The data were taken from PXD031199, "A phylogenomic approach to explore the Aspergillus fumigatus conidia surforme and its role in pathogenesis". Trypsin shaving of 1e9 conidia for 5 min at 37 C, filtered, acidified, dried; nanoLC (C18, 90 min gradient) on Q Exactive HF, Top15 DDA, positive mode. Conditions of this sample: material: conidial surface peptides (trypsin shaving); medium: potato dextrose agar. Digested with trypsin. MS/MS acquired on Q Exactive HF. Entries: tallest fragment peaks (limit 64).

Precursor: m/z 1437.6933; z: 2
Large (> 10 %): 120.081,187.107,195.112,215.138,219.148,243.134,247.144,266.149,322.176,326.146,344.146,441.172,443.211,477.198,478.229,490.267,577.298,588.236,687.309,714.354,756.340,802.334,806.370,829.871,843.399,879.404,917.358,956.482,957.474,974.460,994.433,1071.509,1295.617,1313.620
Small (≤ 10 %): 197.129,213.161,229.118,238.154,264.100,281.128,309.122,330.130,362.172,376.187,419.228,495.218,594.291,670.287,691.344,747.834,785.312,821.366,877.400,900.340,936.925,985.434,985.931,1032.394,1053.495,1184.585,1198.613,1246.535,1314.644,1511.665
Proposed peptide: ELPPAPDVHELDPNNDFVDDLVFVPA, tentative, 60%
Precursor neutral mass: 2873.372 Da
Explained peaks:
- 266.149: internal PPA
- 187.107: y2
- 441.172: internal DPNN
- 956.482: b9
- 478.229: internal PPAPD
- 215.138: a2
- 120.081: imm. F
- 1295.617: b12-H2O
- 1313.620: b12
- 243.134: b2
- 344.146: internal DDL
- 326.146: internal PNN
- 687.309: internal PNNDFV
- 577.298: internal PPAPDV
- 443.211: internal VDDL
- 477.198: internal DFVD
- 490.267: b5-H2O
- 588.236: internal PNNDF
- 322.176: b3-H2O
- 495.218: internal HELD
- 330.130: internal VDD
- 691.344: internal PDVHEL
- 877.400: b16++
- 419.228: b4-H2O
- 362.172: internal DFV
- 1198.613: b11